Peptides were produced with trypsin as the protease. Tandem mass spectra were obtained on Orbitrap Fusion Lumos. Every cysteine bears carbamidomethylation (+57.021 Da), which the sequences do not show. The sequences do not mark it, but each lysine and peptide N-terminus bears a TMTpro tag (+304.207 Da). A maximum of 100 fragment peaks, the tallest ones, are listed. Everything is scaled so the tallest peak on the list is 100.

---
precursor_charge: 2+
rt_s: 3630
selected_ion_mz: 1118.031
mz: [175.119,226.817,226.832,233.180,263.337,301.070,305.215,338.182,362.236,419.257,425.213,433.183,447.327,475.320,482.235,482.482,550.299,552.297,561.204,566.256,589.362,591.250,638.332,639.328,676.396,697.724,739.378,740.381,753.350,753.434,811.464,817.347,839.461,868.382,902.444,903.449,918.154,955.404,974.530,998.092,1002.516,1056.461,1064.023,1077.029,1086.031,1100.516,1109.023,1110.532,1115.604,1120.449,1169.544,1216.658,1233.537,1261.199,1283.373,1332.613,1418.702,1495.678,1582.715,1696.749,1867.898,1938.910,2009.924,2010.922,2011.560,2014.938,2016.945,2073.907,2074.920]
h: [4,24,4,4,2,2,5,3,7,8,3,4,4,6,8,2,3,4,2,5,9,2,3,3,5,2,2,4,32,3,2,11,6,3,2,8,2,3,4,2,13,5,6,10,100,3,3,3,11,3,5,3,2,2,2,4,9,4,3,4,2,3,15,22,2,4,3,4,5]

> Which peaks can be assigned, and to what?
y1 (175.119); y2 (338.182); y3 (425.213); y7 (817.347); y10 (1120.449); y11 (1233.537); b1 (362.236); b2 (475.320); b3 (589.362); b4 (676.396); b5 (839.461); b6 (1002.516); b7 (1115.604); b8 (1216.658); b10 (1418.702); y7-CH4SO (753.350); y8-CH4SO (868.382); y10-CH4SO (1056.461); y11-CH4SO (1169.544); y12-CH4SO (1332.613); y13-CH4SO (1495.678); y15-CH4SO (1696.749); a2 (447.327); a5 (811.464); a6 (974.530); parent-CH4SO^2 (1086.031); parent-H2O^2 (1109.023); cleaved tag (305.215)

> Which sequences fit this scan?
GINSYYLTSDGSTM[Oxidation]SYR - 99%

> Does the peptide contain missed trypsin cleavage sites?
No missed sites.

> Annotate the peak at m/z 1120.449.
The signal at m/z 1120.449 is annotated y10: the last 10 residues (TSDGSTMSYR), charge 1+.

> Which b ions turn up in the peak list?
b1, b2, b3, b4, b5, b6, b7, b8 and b10.